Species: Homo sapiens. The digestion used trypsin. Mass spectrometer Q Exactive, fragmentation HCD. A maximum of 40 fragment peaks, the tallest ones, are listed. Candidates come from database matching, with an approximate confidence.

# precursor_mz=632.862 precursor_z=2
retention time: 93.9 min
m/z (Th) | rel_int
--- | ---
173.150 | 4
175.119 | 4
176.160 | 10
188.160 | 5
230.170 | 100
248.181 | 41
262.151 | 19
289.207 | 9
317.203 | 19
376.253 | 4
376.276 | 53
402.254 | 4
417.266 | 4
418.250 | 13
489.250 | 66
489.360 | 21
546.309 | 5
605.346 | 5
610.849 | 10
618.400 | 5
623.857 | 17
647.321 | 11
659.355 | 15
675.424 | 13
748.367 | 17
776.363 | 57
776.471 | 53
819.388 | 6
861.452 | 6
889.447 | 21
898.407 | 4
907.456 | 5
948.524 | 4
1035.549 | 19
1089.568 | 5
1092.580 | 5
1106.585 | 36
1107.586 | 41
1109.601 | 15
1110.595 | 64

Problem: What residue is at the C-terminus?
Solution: Lysine [K].

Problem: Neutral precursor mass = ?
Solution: By the relation M = (m/z − 1.00728) × 2, M is 1263.709 Da.

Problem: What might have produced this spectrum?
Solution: (+229.16)-SGDTGEIK(+229.16)
Certainty: 0.99

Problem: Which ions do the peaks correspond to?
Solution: cleaved tag at 230.170, a1 at 289.207, b1 at 317.203, y1 at 376.276, b3 at 489.250, y2 at 489.360, y3 at 618.400, precursor-18^2+ at 623.857, b5 at 647.321, y4 at 675.424, a6 at 748.367, b6 at 776.363, y5 at 776.471, a7 at 861.452, b7 at 889.447, y7 at 948.524

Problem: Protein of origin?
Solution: RuvB-like 2 (RUVBL2, Q9Y230), residues 262 to 269.